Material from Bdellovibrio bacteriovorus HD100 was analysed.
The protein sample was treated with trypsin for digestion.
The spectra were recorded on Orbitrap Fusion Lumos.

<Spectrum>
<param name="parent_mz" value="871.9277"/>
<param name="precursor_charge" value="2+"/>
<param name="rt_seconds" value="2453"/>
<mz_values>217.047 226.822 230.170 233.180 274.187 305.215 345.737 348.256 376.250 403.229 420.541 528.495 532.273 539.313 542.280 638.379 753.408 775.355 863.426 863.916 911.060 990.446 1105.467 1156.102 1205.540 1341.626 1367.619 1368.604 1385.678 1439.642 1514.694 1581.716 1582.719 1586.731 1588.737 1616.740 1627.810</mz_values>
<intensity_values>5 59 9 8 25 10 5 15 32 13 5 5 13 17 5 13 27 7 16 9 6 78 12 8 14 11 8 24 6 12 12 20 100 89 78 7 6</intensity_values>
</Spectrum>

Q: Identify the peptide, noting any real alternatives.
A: {"(+304.21)-AYVDSQNEEEVR": "very strong"}

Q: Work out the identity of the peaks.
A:
* 274.187 = y2
* 305.215 = intact tag
* 348.256 = a1
* 376.250 = b1
* 403.229 = y3
* 532.273 = y4
* 539.313 = b2
* 638.379 = b3
* 753.408 = b4
* 775.355 = y6
* 990.446 = y8
* 1105.467 = y9

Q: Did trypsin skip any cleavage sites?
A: No, none.

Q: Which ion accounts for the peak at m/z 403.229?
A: Assignment for m/z 403.229: y3, i.e. the last 3 residues (EVR), charge 1+.

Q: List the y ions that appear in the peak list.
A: y2, y3, y4, y6, y8 and y9.